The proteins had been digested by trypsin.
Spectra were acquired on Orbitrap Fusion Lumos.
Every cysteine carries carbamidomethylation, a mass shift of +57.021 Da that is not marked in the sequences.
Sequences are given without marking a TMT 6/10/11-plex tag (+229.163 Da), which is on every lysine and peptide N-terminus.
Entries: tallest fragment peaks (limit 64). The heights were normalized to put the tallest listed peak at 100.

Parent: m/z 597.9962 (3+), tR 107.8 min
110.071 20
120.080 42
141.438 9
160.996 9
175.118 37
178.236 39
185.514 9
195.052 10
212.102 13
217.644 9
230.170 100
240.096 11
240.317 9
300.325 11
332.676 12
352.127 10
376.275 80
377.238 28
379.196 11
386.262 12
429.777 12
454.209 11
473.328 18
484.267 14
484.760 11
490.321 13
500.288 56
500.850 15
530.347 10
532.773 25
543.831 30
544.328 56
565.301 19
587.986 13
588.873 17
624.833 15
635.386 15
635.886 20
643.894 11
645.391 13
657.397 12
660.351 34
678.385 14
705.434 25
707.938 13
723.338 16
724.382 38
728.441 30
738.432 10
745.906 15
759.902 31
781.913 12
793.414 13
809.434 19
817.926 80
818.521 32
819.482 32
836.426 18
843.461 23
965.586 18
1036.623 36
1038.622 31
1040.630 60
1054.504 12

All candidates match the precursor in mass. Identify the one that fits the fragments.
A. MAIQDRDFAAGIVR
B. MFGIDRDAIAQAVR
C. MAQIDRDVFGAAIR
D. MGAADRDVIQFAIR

Answer: B

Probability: 0.98
Annotation: y(1) = 175.118, y(6) = 657.397, y(7) = 728.441, y(8) = 843.461, y(9)++ = 500.288, b(3) = 565.301, b(4) = 678.385, b(5) = 793.414, b(7)++ = 532.773, b(9)++ = 624.833, b(10)++ = 660.351, b(11)++ = 724.382, b(12)++ = 759.902, b(13)++ = 809.434, immonium F = 120.080, tag ion = 230.170